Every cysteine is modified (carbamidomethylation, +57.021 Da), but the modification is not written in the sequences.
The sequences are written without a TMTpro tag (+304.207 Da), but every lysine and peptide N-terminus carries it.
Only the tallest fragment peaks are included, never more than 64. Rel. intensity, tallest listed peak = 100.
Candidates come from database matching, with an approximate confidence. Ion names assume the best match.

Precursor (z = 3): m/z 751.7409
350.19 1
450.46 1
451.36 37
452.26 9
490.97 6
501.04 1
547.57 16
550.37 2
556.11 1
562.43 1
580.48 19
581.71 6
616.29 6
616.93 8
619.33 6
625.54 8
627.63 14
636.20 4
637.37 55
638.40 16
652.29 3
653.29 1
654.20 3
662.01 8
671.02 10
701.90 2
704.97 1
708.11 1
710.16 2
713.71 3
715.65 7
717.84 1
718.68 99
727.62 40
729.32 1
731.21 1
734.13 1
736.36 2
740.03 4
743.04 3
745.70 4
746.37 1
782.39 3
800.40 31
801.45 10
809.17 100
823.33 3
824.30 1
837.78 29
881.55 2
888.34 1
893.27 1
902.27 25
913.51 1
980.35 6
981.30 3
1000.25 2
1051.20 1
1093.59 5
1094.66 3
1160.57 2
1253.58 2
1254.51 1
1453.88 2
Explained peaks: y1 +K 451.36, y2 +E 580.48, y3 +G 637.37, y4 +Y 800.40, y7 +CSL 1160.57, b3 +FSD 654.20, b5 +VQ 881.55, b7 +VL 1093.59, b7^2 547.57, b8 +C 1253.58, b8^2 627.63, b9^2 +S 671.02, b10^2 +L 727.62, b11^2 +Y 809.17, b12^2 +G 837.78, b13^2 +E 902.27, y3-H2O 619.33, y4-H2O 782.39, b9-H2O^2 662.01, b10-H2O^2 718.68, prec-H2O^3 745.70, y3+i 638.40, y4+i 801.45, b7+i 1094.66, b8+i 1254.51
Candidate: FSDVQVLCSLYGEK (0.99)
Formula: C89[13C]14H163N19[15N]4O30S; Monoisotopic mass: 2252.2008 Da; Precursor error: +0.0 ppm; Cleavages seen: 9 of 13; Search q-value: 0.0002; Protein match: Envoplakin (EVPL, Q92817); Position in protein: 617-630; Organism: Homo sapiens; Observed mass: 2252.201 Da

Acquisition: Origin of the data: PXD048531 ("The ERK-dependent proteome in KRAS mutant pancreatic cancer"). Sample from Homo sapiens. The study maps ERK-dependent protein and phosphosite changes in KRAS mutant pancreatic cancer cell lines treated with the selective ERK1/2 inhibitor SCH772984 or DMSO for 1 and 24 h. Each cell line forms one TMTpro 16-plex set (quadruplicates per condition and time), fractionated by high-pH reversed phase and analysed for global proteome and Fe-NTA/TiO2-enriched phosphoproteome. Urea lysis, reduction/alkylation, LysC/trypsin digestion, TMTpro 16-plex labelling, high-pH RP fractionation (24 proteome fractions; Fe-NTA then TiO2 phosphoenrichment), nanoLC C18 120 min on Orbitrap Fusion Lumos, SPS-MS3 for proteome, HCD MS2 for phosphoproteome. Experimental condition: material: cultured cells; health: pancreatic ductal adenocarcinoma (KRAS mutant); extract: total peptides (global proteome); multiplexed conditions: SCH772984 1 uM vs vehicle (DMSO), 1 h and 24 h; fraction: 16. enzyme=trypsin. Which instrument and fragmentation? Orbitrap Fusion Lumos and CID. Expect fragment mass errors of up to 0.5 m/z.